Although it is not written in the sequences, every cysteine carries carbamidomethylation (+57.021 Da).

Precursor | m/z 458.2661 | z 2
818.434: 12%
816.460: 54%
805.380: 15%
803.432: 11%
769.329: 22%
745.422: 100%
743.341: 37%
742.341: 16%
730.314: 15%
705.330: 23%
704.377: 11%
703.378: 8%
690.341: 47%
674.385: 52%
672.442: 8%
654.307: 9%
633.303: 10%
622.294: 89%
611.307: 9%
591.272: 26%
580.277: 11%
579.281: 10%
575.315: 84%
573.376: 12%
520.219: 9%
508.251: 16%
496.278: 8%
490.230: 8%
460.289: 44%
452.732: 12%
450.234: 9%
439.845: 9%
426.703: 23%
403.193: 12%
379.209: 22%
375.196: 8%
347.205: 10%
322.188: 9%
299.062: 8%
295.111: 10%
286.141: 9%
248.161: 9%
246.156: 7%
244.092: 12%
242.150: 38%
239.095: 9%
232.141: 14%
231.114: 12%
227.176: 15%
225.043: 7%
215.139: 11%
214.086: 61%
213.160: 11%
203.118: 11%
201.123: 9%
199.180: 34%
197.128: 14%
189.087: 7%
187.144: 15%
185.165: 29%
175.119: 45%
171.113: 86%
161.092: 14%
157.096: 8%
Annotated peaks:
y1 +R 175.119
y3 +AT 347.205
y4 +I 460.289
y5 +D 575.315
y6 +V 674.385
y7 +A 745.422
y8 +A 816.460
b2 +VA 171.113
b3 +A 242.150
int AVD 286.141
Proposed peptides:
  VAAVDIATR - 0.99
Chemical formula: C39H70N12O13
Precursor error: -1.0 ppm

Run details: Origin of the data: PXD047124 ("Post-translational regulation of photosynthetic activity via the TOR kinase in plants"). Organism of origin: Nicotiana benthamiana. Experimental condition: material: leaf; treatment: biotin labelling; time: 2 h; extract: streptavidin enrichment of biotinylated proteins. Proteins were proteolysed with trypsin. Acquisition: HCD on Q Exactive.